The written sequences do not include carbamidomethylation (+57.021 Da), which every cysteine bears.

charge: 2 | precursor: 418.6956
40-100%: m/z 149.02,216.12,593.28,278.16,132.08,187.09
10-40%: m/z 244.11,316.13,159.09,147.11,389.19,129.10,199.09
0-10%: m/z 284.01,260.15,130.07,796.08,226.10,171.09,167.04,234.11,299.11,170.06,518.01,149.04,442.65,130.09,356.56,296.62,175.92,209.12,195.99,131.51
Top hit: GWWEMK
Posterior probability: 0.60
Observed mass: 835.377 Da
Annotated peaks: 129.10 -> y1-H2O; 130.09 -> y1-NH3; 147.11 -> y1; 159.09 -> W immonium; 216.12 -> a2; 226.10 -> b2-H2O; 244.11 -> b2; 278.16 -> y2; 389.19 -> y3-H2O; 593.28 -> y4

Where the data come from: Organism: Homo sapiens. The digestion used trypsin. The peptide ions were fragmented by HCD.